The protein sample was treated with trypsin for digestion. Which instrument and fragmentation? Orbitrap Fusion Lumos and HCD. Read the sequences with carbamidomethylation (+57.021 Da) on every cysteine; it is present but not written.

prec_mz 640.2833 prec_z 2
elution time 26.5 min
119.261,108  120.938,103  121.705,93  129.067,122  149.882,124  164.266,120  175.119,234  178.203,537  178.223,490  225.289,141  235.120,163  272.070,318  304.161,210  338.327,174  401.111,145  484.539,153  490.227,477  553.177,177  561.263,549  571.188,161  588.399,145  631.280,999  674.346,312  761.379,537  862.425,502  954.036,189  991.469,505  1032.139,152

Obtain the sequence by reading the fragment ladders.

The precursor, m/z 640.2833 with charge state 2+, has neutral mass 1278.552 Da.

The y-ion series, read from the C-terminus, with a start of 19.018 (water plus a proton):
y1 175.119: +156.101 = R
y2 304.161: +129.042 = E
y(n) 490.227: +186.066 = maybe W, or A + D, or E + G; order not shown
y(n) 561.263: +71.036 = A
y(n) 674.346: +113.083 = L/I
y(n) 761.379: +87.033 = S
y(n) 862.425: +101.046 = T
y(n) 991.469: +129.044 = E
Intact peptide (MH+) less the final y ion: 288.09 = maybe C(+57.02) + Q; order not shown

That gives <gap 288.09>ETSLA<gap 186.066>ER; these steps do not settle the rest. Mass does not tell L from I, so L stands for either.

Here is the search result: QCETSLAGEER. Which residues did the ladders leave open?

288.09 = QC[Carbamidomethyl] (calculated 288.089)
186.066 = GE (calculated 186.064)
The peptide's calculated mass is 1278.551 Da.

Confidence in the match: 99%
Assigned peaks: internal AG (129.067); y1 (175.119); b2-NH3 (272.070); y2 (304.161); b3-NH3 (401.111); y4 (490.227); y5 (561.263); precursor-H2O++ (631.280); y6 (674.346); y7 (761.379); y8 (862.425); y9 (991.469)